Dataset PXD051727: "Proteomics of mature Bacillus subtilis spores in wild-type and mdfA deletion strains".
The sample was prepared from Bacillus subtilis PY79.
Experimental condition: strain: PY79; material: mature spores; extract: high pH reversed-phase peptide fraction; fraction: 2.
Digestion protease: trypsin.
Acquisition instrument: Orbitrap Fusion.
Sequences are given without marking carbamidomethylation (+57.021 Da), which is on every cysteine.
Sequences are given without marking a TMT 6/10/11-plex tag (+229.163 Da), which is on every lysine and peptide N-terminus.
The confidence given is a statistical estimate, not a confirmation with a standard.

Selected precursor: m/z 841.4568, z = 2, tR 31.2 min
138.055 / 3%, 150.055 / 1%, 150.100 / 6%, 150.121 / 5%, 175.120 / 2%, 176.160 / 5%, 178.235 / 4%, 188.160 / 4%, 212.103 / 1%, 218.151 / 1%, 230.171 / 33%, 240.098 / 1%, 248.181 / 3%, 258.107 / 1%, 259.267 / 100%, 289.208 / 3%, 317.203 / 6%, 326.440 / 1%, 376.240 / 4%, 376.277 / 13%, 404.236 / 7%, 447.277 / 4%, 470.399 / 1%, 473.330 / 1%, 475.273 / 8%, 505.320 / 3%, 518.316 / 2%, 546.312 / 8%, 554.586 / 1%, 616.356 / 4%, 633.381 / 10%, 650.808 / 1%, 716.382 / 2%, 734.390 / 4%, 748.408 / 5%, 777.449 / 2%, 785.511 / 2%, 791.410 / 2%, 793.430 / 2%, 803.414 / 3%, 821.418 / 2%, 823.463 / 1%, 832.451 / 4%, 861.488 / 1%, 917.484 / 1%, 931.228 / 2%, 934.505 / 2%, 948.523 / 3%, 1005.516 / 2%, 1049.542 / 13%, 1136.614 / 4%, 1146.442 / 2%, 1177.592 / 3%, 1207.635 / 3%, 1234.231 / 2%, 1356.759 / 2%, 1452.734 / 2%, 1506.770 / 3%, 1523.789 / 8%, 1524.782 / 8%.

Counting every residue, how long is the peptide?
12 residues long.

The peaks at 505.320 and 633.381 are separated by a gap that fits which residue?
The gap comes to 128.061. The residue that fits is glutamine (Q), residue mass 128.059.

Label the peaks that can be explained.
230.171 tag ion
289.208 a1
317.203 b1
376.240 a2
376.277 y1
404.236 b2
447.277 a3
475.273 b3
505.320 y2
518.316 a4
546.312 b4
616.356 y3-NH3
633.381 y3
716.382 b6-H2O
734.390 b6
748.408 y4
793.430 a7
803.414 b7-H2O
821.418 b7
832.451 p-H2O 2+
861.488 y5
934.505 b8
948.523 y6
1049.542 b9
1136.614 y8
1177.592 b10
1207.635 y9

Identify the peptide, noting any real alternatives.
SSAASTSLDQEK [0.99]

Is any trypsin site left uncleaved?
Zero missed sites.